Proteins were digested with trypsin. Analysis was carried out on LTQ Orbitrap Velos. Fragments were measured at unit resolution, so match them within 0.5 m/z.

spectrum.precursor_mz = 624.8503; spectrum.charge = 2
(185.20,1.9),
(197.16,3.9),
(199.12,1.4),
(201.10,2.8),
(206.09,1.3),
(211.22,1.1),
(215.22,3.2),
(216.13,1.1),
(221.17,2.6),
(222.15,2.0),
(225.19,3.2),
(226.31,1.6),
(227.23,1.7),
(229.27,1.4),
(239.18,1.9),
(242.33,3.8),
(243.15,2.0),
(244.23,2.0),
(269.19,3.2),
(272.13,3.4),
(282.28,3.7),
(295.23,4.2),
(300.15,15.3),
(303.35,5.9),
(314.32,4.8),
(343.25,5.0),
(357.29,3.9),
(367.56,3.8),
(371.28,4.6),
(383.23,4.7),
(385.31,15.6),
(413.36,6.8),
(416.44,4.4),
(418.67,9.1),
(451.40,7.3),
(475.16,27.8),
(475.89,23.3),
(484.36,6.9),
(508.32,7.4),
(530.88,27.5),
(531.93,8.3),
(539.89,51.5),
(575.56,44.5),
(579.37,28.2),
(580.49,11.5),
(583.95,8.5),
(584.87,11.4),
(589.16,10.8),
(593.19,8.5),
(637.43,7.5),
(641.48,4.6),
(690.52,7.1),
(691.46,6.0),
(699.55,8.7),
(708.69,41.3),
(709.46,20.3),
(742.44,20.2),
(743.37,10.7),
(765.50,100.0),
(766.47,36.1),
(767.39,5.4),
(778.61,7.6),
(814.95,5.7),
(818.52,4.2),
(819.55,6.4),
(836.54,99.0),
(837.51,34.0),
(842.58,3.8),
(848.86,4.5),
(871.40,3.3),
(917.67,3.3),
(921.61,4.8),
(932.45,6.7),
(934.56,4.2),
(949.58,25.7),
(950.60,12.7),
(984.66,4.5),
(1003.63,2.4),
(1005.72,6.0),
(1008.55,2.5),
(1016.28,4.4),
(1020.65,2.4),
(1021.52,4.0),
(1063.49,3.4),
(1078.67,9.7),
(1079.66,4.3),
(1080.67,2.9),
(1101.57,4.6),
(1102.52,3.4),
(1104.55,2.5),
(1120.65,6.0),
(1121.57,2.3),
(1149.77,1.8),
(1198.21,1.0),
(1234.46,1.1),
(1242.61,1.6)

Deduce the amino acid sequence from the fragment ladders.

Neutral mass 1247.686 Da (precursor m/z 624.8503, 2+).

Starting from water plus a proton (19.018), the y series reads from the C-terminus:
y2 303.35: +284.33 = a gap (could be F + H, or H + M(+15.99), or K/Q + R, in either order)
y3 416.44: +113.09 = L/I
y4 579.37: +162.93 = Y
y5 708.69: +129.32 = E
y6 765.50: +56.81 = G
y7 836.54: +71.04 = A
y8 949.58: +113.04 = L/I
y9 1078.67: +129.09 = E
Subtracting the last y ion from MH+: 170.02 = a gap (could be A + V, or G + L/I, in either order)

For the b series, read from the N-terminus and start from a proton (1.007):
b ion 300.15: +299.14 = a gap (could be L/I + W, in either order)
b ion 413.36: +113.21 = L/I
b ion 484.36: +71.00 = A

That gives [170.02]ELAGEYL[284.33]; these steps do not settle the rest. Each L may be isoleucine.

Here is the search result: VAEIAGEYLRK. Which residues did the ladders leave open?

170.02 Da is VA, whose residues add up to 170.106.
284.33 Da is RK, whose residues add up to 284.196.
Total: 1247.687 Da calculated, 1247.686 Da from the precursor.

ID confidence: 99%
Fragment matches:
mz,ion
303.35,y2 +RK
416.44,y3 +L
579.37,y4 +Y
708.69,y5 +E
765.50,y6 +G
836.54,y7 +A
418.67,y7(2+)
949.58,y8 +I
1078.67,y9 +E
539.89,y9(2+)
575.56,y10(2+) +A
300.15,b3 +VAE
413.36,b4 +I
484.36,b5 +A
690.52,y5-H2O
818.52,y7-H2O
819.55,y7-NH3
530.88,y9-H2O(2+)
282.28,b3-H2O
272.13,a3
385.31,a4
580.49,y4 13C
766.47,y6 13C
837.51,y7 13C
950.60,y8 13C
1079.66,y9 13C